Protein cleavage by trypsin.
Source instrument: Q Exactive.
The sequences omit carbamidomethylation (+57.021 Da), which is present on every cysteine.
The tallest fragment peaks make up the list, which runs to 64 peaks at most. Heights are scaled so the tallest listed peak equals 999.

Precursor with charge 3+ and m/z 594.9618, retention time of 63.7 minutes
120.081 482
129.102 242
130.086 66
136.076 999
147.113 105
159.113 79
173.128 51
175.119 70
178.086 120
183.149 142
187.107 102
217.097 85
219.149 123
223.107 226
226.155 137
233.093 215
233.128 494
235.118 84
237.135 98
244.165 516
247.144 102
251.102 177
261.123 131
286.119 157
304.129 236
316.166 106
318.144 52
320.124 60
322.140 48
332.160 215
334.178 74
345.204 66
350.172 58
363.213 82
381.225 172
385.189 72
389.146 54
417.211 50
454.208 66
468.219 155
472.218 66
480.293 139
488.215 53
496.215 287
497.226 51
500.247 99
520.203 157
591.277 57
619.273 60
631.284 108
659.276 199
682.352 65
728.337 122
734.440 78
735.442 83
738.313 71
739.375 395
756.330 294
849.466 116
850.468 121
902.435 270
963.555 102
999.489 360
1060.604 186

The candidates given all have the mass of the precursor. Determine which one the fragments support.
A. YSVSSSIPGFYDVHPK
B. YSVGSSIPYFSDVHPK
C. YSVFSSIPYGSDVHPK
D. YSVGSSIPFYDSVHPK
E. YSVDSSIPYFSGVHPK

C fits best. How many b and y ions match? 6 for A, 7 for B, 11 for C, 7 for D and 6 for E.

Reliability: almost certain, 99%
Assignments: 147.113 y1 +K; 244.165 y2 +P; 381.225 y3 +H; 480.293 y4 +V; 682.352 y6 +SD; 739.375 y7 +G; 902.435 y8 +Y; 999.489 y9 +P; 500.247 y9^2; 251.102 b2 +YS; 350.172 b3 +V; 129.102 y1-H2O; 130.086 y1-NH3; 226.155 y2-H2O; 363.213 y3-H2O; 233.093 b2-H2O; 332.160 b3-H2O; 223.107 a2; 159.113 internal SV-CO; 187.107 internal SV; 219.149 internal VF-CO; 233.128 internal PY-CO; 235.118 internal HP; 237.135 internal VH; 247.144 internal VF; 261.123 internal PY; 304.129 internal FSS-H2O; 316.166 internal SVF-H2O; 318.144 internal PYG; 322.140 internal FSS; 334.178 internal SVF; 520.203 internal PYGSD; 619.273 internal PYGSDV; 120.081 imm F; 136.076 imm Y